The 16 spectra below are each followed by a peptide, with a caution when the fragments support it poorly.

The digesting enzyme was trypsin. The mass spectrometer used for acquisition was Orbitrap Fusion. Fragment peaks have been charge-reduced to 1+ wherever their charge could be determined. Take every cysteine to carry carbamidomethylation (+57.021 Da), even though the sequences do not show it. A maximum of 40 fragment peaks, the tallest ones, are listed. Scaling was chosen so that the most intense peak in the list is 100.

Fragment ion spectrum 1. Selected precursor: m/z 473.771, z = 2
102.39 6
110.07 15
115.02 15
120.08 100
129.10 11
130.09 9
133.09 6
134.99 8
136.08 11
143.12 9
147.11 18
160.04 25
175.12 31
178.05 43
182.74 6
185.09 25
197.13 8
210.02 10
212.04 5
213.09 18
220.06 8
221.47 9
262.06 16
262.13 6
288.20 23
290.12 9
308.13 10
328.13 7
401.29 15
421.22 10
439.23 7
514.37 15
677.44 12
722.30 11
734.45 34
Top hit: DPGYLLLR (very strong)
PTMs: none
Intensity explained: 32%
Bond coverage: 6 of 7
Observed mass: 945.527 Da
Order taken from the database: D1-P2
Peaks accounted for:
136.08: immonium Y
175.12: y1
185.09: a2
213.09: b2
288.20: y2
401.29: y3
514.37: y4
677.44: y5
734.45: y6

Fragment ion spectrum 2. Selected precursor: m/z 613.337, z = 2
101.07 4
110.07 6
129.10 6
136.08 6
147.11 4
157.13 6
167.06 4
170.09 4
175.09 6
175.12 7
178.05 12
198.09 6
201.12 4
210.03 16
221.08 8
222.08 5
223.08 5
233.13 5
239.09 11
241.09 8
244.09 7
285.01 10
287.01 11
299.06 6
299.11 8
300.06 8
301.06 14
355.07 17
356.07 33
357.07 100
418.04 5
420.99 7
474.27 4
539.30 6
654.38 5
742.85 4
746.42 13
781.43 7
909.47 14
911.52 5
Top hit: ALPYELGVHAR (strong)
PTMs: none
Intensity explained: 9%
Bond coverage: 3 of 10
Observed mass: 1224.659 Da
Order taken from the database: A1-Y4, E5-L6, G7-A10
Peaks accounted for:
110.07: immonium H
136.08: immonium Y
157.13: a2
175.12: y1
539.30: y5
781.43: y7

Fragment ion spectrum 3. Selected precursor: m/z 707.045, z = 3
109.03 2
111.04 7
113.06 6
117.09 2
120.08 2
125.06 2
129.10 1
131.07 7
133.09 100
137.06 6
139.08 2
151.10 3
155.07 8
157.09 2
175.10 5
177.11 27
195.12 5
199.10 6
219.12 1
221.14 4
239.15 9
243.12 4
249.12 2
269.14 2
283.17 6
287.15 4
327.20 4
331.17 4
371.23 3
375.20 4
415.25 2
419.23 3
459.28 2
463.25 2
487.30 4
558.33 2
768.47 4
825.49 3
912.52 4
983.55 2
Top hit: EFLENYGVAIASGPLAGLAAR (strong)
PTMs: none
Intensity explained: 8%
Bond coverage: 6 of 20
Observed mass: 2118.113 Da
Order taken from the database: E1-I10, P14-L15, G17-R21
Peaks accounted for:
120.08: immonium F
249.12: a2
487.30: y5
558.33: y6
768.47: y8
825.49: y9
912.52: y10
983.55: y11

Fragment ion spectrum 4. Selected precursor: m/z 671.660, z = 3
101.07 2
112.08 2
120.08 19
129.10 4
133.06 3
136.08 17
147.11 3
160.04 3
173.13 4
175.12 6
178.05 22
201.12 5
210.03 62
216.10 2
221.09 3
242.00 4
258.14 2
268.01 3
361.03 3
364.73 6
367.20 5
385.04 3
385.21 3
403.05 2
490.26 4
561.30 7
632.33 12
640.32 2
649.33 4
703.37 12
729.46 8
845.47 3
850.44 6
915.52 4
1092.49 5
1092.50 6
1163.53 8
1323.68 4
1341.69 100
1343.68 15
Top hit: YGLTREEQDAFAAASQQK (strong)
PTMs: none
Intensity explained: 27%
Bond coverage: 8 of 17
Observed mass: 2011.958 Da
Order taken from the database: Y1-G2, L3-D9, S15-Q17
Peaks accounted for:
101.07: immonium Q
120.08: immonium F
129.10: y1-H2O
136.08: immonium Y
147.11: y1
221.09: b2
258.14: y2-NH3
490.26: y4
561.30: y5
632.33: y6
703.37: y7
850.44: y8
1092.50: b9
1163.53: b10

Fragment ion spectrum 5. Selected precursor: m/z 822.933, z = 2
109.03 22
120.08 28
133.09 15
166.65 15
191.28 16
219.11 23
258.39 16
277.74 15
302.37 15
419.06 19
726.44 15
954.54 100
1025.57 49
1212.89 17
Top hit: FALCGAAPMPVELIR (weak)
Observed mass: 1643.851 Da
Peaks accounted for:
120.08: immonium F
219.11: b2
954.54: y8
1025.57: y9

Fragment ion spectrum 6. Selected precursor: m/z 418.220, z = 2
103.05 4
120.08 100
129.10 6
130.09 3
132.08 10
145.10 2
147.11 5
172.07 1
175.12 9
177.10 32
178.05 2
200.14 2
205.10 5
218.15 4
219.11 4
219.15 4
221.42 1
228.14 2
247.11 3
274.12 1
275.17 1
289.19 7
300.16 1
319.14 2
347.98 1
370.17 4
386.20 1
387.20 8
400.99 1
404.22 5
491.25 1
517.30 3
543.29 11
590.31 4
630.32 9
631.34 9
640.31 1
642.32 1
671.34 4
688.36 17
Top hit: FGNLDAAK (very strong)
PTMs: none
Intensity explained: 71%
Bond coverage: 7 of 7
Observed mass: 834.425 Da
Order taken from the database: none
Peaks accounted for:
120.08: immonium F
129.10: y1-H2O
130.09: y1-NH3
147.11: y1
172.07: internal-GN
177.10: a2
200.14: y2-H2O
205.10: b2
218.15: y2
228.14: internal-NL
289.19: y3
300.16: internal-LDA
319.14: b3
404.22: y4
517.30: y5
631.34: y6
671.34: y7-NH3
688.36: y7

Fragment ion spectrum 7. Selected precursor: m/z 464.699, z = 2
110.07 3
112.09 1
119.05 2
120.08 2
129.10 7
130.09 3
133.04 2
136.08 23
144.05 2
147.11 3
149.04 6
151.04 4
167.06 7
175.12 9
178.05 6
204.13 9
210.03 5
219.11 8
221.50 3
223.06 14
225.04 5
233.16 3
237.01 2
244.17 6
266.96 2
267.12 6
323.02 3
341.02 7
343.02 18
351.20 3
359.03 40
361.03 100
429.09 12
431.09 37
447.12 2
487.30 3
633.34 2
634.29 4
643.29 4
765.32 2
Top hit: YMETCPK (strong)
PTMs: only the fixed ones
Intensity explained: 14%
Bond coverage: 4 of 6
Observed mass: 927.383 Da
Order taken from the database: E3-C5
Peaks accounted for:
129.10: y1-H2O
130.09: y1-NH3
133.04: immonium C(cam)
136.08: immonium Y
147.11: y1
244.17: y2
267.12: a2
634.29: y5
765.32: y6

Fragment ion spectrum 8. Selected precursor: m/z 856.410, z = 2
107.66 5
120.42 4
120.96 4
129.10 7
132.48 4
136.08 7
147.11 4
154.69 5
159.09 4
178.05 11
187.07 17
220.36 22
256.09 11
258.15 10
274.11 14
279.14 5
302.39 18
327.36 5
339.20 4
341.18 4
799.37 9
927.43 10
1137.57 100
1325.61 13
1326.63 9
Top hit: GESLGMPLQFTNFRD (strong)
PTMs: none
Intensity explained: 62%
Bond coverage: 6 of 14
Observed mass: 1710.805 Da
Order taken from the database: G1-E2, G5-M6, P7-L8, F10-D15
Peaks accounted for:
187.07: b2
256.09: b3-H2O
258.15: internal-SLG
274.11: b3
339.20: internal-PLQ
799.37: y6
927.43: y7
1137.57: y9
1325.61: y11

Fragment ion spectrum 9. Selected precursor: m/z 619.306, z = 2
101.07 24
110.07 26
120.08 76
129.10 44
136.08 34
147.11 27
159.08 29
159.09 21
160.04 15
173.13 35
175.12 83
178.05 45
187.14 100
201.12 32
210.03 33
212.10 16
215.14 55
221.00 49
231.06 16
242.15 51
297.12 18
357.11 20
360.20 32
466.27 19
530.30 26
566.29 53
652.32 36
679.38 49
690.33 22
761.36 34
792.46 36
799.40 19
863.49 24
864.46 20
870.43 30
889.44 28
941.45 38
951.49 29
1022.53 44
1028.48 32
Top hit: DDGSALIYIDR (very strong)
PTMs: none
Intensity explained: 22%
Bond coverage: 6 of 10
Observed mass: 1236.597 Da
Order taken from the database: G3-S4, Y8-D10
Peaks accounted for:
136.08: immonium Y
175.12: y1
231.06: b2
357.11: b4-H2O
566.29: y4
679.38: y5
792.46: y6
863.49: y7

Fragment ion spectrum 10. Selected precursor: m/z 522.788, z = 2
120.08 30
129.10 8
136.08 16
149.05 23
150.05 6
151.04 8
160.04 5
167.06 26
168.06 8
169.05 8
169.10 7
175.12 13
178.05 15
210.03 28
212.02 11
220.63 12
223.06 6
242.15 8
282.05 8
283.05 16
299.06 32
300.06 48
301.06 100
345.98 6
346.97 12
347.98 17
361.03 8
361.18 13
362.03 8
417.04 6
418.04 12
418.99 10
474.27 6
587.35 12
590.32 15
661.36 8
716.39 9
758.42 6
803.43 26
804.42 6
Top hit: AGLSELIGER (strong)
PTMs: none
Intensity explained: 14%
Bond coverage: 6 of 9
Observed mass: 1043.561 Da
Order taken from the database: A1-L3, G8-E9
Peaks accounted for:
175.12: y1
242.15: b3
361.18: y3
474.27: y4
587.35: y5
716.39: y6
803.43: y7

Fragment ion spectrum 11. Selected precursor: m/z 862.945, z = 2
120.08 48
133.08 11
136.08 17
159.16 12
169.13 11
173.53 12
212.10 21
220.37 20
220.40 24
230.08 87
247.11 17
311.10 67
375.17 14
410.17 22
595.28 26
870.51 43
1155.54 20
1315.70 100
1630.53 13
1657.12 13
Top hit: YM[+15.9949]VPNYAPAAFIPVR (weak)
Observed mass: 1723.875 Da
Peaks accounted for:
120.08: immonium F
136.08: immonium Y
212.10: internal-PN
247.11: b2-CH4SO
311.10: b2
410.17: b3
870.51: y8
1315.70: y12

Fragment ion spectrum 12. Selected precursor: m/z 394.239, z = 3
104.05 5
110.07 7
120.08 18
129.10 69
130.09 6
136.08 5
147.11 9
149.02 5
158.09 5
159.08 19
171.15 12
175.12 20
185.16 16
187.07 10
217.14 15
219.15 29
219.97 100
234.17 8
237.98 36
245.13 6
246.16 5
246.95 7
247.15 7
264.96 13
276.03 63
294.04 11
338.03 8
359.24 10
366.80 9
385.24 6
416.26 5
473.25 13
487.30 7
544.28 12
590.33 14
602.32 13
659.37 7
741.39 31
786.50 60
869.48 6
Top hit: VLVKPEDRPK (moderate); else PRLRINQGAR (very weak)
Observed mass: 1179.695 Da
Peaks accounted for under the best match:
129.10: y1-H2O
130.09: y1-NH3
147.11: y1
185.16: a2
741.39: y6
869.48: y7

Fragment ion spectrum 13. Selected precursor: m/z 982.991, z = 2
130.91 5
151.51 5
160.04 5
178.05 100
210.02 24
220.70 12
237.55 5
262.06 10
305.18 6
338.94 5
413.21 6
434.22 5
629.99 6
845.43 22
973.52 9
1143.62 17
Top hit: FTENCGIGIKPVSQEGTK (strong)
PTMs: only the fixed ones
Intensity explained: 25%
Bond coverage: 5 of 17
Observed mass: 1963.967 Da
Order taken from the database: F1-I7, G8-I9, P11-Q14, G16-K18
Peaks accounted for:
305.18: y3
434.22: y4
845.43: y8
973.52: y9
1143.62: y11

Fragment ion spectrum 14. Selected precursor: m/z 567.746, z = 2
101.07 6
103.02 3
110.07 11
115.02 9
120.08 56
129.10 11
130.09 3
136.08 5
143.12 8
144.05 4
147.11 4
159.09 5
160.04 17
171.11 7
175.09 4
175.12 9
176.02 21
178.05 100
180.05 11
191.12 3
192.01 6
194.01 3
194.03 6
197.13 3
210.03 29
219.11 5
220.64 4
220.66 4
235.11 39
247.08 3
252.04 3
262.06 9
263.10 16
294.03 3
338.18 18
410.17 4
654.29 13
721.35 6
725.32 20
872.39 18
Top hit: DFFASNDYR (very strong)
PTMs: none
Intensity explained: 39%
Bond coverage: 5 of 8
Observed mass: 1133.477 Da
Order taken from the database: D1-F2, S5-D7
Peaks accounted for:
120.08: immonium F
136.08: immonium Y
175.12: y1
235.11: a2
263.10: b2
338.18: y2
410.17: b3
654.29: y5
725.32: y6
872.39: y7

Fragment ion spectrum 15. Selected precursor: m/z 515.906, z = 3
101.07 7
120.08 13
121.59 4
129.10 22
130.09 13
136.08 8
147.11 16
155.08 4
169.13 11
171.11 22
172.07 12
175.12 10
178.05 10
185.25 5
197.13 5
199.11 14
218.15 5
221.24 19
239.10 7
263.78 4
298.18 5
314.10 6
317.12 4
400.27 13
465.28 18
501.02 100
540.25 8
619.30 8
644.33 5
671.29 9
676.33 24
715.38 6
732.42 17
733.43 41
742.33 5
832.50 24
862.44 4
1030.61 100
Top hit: GGGRPDMAQGGGTDAAK (very strong)
PTMs: none
Intensity explained: 21%
Bond coverage: 8 of 16
Observed mass: 1544.696 Da
Order taken from the database: R4-D6, G11-A15
Peaks accounted for:
101.07: immonium Q
129.10: y1-H2O
130.09: y1-NH3
147.11: y1
172.07: b3
218.15: y2
540.25: b6
619.30: y7
671.29: b7
676.33: y8
742.33: b8

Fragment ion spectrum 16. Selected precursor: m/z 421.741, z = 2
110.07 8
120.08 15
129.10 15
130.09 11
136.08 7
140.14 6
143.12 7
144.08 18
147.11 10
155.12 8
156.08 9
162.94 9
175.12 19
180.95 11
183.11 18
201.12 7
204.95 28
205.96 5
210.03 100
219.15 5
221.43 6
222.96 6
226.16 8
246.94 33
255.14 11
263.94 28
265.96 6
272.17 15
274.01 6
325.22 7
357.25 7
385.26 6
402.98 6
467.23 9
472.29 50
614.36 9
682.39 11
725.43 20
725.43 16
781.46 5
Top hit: LDGTALPR (strong); else AIDSALPR (very weak)
PTMs: none
Intensity explained: 12%
Bond coverage: 4 of 7
Observed mass: 841.467 Da
Order taken from the database: L1-D2, G3-A5
Peaks accounted for under the best match:
175.12: y1
201.12: a2
255.14: y2-NH3
272.17: y2
385.26: y3
614.36: y6